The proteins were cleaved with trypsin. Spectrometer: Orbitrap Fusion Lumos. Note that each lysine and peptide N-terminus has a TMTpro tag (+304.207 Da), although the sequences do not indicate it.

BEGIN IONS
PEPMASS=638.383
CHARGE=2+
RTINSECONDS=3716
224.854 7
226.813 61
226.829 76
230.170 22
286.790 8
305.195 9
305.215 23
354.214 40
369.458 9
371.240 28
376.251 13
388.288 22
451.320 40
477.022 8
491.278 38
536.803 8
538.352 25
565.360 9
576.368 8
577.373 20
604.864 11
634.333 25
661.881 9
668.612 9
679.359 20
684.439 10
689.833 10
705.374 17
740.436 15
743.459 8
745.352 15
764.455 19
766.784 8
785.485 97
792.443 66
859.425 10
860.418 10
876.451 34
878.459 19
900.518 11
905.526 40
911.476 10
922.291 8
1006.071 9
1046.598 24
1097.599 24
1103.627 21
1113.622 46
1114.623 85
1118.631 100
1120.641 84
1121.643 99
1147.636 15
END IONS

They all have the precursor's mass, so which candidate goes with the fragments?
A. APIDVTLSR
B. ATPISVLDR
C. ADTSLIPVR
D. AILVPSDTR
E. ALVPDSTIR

C, ADTSLIPVR. Counting the matched b and y ions gives 2 for A, 2 for B, 9 for C, 2 for D and 2 for E.

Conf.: high
Fragment matches:
305.215 cleaved tag
354.214 y3-NH3
371.240 y3
376.251 b1
491.278 b2
679.359 b4
684.439 y6
785.485 y7
792.443 b5
900.518 y8
905.526 b6